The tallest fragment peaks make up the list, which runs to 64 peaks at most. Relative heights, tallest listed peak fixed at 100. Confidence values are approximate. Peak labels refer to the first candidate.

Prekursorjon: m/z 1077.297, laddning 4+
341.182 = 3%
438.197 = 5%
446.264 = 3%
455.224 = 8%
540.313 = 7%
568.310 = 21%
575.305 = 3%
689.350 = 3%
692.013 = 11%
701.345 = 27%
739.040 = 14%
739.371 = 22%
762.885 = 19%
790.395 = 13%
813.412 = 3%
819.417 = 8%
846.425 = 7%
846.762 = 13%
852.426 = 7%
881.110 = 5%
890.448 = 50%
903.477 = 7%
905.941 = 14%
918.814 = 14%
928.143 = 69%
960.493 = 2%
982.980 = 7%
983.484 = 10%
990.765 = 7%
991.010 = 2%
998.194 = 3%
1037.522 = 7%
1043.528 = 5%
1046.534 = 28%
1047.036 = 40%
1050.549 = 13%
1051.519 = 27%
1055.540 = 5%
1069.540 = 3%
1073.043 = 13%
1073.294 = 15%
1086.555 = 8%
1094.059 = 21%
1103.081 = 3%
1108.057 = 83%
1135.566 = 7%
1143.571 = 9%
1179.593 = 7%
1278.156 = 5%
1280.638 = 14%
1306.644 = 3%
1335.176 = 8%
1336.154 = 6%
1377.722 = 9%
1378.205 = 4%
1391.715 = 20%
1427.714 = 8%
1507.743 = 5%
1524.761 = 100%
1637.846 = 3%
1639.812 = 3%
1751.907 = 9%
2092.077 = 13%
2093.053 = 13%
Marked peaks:
y13 1524.76
b21++ 1108.06
b27+++ 928.14
b26+++ 890.45
y19++ iso1 1047.04
y19++ 1046.53
b20++ 1051.52
b20+++ 701.35
b21+++ iso1 739.37
y20-H2O++ 1094.06
PGSVNI internal 568.31
b27++ 1391.72
y13++ 762.89
prec-NH3++++ iso1 1073.29
b21+++ 739.04
y11 1280.64
b17++ 905.94
y7 790.40
prec-NH3++++ 1073.04
y19 2092.08
y9 1050.55
b19++ iso1 983.48
b11 1143.57
y15 1751.91
b26++ 1335.18
y14++ 819.42
y12 1427.71
PGSVN internal 455.22
b19++ 982.98
y10 1179.59
b25+++ 852.43
y8 903.48
y19-H2O++ 1037.52
b25++ 1278.16
y13-NH3 1507.74
y4 446.26
y6 689.35
y20++ 1103.08
PGSV internal 341.18
y14 1637.85
y5 575.31
b37+++ 1306.64
b28+++ 960.49
Possible sequences:
1) AAGRFQGTQPEPRDGIEPGHIPGSVNIPFTEFLTNEGLEK (90%)
Modified residues: none; Calculated monoisotopic mass: 4305.1454 Da; Bonds covered: 18 of 39; Protein: 3-mercaptopyruvate sulfurtransferase (Mpst, Q99J99); Residues: 185-224; Neutral mass: 4305.159 Da

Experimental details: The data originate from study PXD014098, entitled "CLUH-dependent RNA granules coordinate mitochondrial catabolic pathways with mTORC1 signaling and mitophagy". This one is from Mus musculus. Enzymatic digestion was performed using trypsin. Acquisition details: instrument Q Exactive, fragmentation HCD.